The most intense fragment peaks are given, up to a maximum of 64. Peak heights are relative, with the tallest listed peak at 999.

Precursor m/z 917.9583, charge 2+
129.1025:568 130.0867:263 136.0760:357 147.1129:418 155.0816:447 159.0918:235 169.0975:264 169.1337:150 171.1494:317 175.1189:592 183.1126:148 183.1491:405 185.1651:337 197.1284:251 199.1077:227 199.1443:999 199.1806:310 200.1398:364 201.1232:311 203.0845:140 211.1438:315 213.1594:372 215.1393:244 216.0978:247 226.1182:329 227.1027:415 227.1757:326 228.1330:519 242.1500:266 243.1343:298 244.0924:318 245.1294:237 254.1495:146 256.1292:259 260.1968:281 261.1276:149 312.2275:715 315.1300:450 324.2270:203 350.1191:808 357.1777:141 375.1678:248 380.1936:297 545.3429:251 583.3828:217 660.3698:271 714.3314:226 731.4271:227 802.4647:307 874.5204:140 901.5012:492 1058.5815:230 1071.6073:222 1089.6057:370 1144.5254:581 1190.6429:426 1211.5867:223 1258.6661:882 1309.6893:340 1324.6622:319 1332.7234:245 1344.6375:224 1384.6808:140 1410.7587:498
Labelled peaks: y1 at 147.1129; y2 at 260.1968; y4 at 545.3429; y5 at 660.3698; y11 at 1258.6661; b2 at 203.0845; b3 at 350.1191; y1-H2O at 129.1025; y1-NH3 at 130.0867; imm W at 159.0918
Sequences that fit:
* MAM(ox)LNPSDSIVDWVLK [0.90]
PTMs: oxidation on M3; Chemical formula: C81H131N19O25S2; Theoretical neutral mass: 1833.9005 Da; Intensity explained: 19%; Cleavages seen: 7 of 15; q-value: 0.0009; Order not shown by the fragments: M1-A2, L4-N5, P6-V11, W13-V14

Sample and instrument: Enzymatic digestion was performed using trypsin. The measurements were made on Q Exactive.